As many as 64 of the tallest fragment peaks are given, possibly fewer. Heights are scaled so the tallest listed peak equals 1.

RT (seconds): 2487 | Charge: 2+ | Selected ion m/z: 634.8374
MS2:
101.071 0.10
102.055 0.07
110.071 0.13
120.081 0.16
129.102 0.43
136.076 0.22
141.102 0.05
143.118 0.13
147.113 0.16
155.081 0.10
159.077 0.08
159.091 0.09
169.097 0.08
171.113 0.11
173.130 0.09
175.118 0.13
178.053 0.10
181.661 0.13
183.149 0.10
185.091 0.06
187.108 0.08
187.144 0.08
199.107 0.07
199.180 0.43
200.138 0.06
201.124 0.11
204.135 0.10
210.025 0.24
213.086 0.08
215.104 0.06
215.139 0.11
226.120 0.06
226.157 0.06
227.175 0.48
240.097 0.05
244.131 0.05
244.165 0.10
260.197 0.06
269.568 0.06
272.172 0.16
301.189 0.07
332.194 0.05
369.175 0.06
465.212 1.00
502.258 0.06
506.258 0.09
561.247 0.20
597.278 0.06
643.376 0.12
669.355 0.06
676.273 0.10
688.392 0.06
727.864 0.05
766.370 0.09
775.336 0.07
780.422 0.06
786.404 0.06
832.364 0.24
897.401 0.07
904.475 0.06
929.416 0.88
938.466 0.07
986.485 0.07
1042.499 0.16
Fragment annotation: immonium E = 102.055, int PG = 155.081, y1 = 175.118, int VD-CO = 187.108, a2 = 199.180, int VD = 215.104, b2 = 227.175, y2 = 272.172, int PGVD = 369.175, y8++ = 465.212, y4 = 561.247, y5 = 676.273, y6 = 775.336, y7 = 832.364, y8 = 929.416, y9 = 1042.499
Shortlist:
1) LLLPGVDC(+57.02)EPR [0.99]
Modified residues: carbamidomethylation on C8
Molecular formula: C55H93N15O17S
Monoisotopic mass: 1267.6595 Da
Backbone bonds with an ion: 8 of 10
Species: Mus musculus

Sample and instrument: The analysed material came from Mus musculus. Sample details: material: keratinocytes; genotype: Cre-inducible TurboID-MAP3K1 transgenic. Digest: trypsin. Spectra from Orbitrap Eclipse, fragmentation method HCD.